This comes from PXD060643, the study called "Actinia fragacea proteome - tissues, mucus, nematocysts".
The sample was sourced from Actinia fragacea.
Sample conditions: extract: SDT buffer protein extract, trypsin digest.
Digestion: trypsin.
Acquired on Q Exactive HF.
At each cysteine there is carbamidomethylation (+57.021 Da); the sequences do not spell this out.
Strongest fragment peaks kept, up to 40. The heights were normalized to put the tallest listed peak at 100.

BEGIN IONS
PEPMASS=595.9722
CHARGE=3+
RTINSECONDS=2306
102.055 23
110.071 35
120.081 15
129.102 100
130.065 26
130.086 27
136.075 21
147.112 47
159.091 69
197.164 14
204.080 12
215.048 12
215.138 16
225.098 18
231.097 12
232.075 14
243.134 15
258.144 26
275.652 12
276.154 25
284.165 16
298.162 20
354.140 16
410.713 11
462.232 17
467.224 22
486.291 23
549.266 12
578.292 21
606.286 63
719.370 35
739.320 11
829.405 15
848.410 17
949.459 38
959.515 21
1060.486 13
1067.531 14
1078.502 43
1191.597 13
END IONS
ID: KLESHIETEIGSWEK, 99%
Mods: none; Calculated mass: 1784.8945 Da; Precursor mass error: +0.2 ppm; Cleavages seen: 11 of 14; Source protein: Ribosome-binding protein 1-like (LOC116301044, A0A6P8IH09); Measured neutral mass: 1784.895 Da
What each peak is:
mz,ion
147.112,y1
276.154,y2
462.232,y3
549.266,y4
606.286,y5
719.370,y6
848.410,y7
949.459,y8
1078.502,y9
829.405,y14++
298.162,b5++
1067.531,b9
129.102,y1-H2O
130.086,y1-NH3
258.144,y2-H2O
1060.486,y9-H2O
578.292,b5-NH3
410.713,b7-NH3++
215.138,internal LE-CO
225.098,internal SH
231.097,internal ET
243.134,internal LE
354.140,internal ESH
467.224,internal LESH
102.055,imm E
110.071,imm H
159.091,imm W